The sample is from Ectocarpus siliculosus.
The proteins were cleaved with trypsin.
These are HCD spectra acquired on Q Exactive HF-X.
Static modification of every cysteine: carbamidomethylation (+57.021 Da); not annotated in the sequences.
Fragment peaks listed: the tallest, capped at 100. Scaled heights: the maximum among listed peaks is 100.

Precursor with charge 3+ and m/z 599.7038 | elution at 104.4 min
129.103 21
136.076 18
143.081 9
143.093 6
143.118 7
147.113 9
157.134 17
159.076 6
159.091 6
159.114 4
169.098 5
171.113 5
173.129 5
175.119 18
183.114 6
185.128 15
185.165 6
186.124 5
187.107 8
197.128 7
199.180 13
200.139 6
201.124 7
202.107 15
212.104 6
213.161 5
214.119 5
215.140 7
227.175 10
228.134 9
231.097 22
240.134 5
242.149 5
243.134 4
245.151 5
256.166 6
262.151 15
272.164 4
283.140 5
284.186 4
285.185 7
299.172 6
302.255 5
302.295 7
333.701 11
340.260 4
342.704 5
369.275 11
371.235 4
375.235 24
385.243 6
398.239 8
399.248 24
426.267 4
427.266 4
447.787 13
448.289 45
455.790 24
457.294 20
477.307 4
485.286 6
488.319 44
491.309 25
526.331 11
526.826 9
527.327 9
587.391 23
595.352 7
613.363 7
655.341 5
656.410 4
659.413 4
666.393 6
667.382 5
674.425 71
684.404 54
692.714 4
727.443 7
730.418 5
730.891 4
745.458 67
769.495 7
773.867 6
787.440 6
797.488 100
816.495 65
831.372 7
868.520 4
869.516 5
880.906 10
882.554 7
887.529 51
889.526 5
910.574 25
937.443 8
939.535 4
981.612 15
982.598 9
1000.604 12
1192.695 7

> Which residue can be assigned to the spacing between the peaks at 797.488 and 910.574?
The peaks are 113.086 apart, matching leucine or isoleucine (L/I) with residue mass 113.084.

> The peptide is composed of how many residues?
Peptide length = 19 residues.

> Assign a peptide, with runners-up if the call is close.
KGGLAVSALLAAASVLLSR
Reliability: very high

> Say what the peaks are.
  143.081 internal AA
  143.118 internal GL-CO
  157.134 internal LA-CO
  159.076 internal SA
  159.114 internal VS-CO
  169.098 b2-NH3
  171.113 internal GL
  173.129 internal LS-CO
  175.119 y1
  183.114 internal LS-H2O
  185.128 internal LA
  185.165 internal VL-CO
  186.124 b2
  187.107 internal VS
  199.180 internal LL-CO
  201.124 internal LS
  213.161 internal VL
  214.119 internal AAA
  227.175 internal LL
  228.134 internal GGL
  242.149 internal GLA
  256.166 internal LAA
  262.151 y2
  299.172 internal GGLA
  333.701 b8-H2O^2
  342.704 b8^2
  375.235 y3
  385.243 internal SALL
  399.248 b9^2
  427.266 b5
  455.790 b10^2
  488.319 y4
  491.309 b11^2
  526.331 b6
  526.826 b12^2
  527.327 b12^2 iso1
  587.391 y5
  595.352 b7-H2O
  613.363 b7
  656.410 y6-H2O
  666.393 b8-H2O
  667.382 b8-NH3
  674.425 y6
  684.404 b8
  727.443 y7-H2O
  745.458 y7
  769.495 a9
  797.488 b9
  816.495 y8
  869.516 y9-H2O
  887.529 y9
  910.574 b10
  981.612 b11
  982.598 y10-H2O
  1192.695 b14-H2O

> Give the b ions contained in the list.
b2, b5, b6, b7, b8, b9, b10, b11 and b12.

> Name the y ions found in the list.
y1, y2, y3, y4, y5, y6, y7, y8 and y9.

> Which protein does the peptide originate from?
Rieske (2Fe-2S) domain-containing protein (Esi_0120_0020, D7FIF7), residues 216 to 234.

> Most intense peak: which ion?
m/z 797.488 is labelled b9, which refers to the first 9 residues (KGGLAVSAL), charge 1+.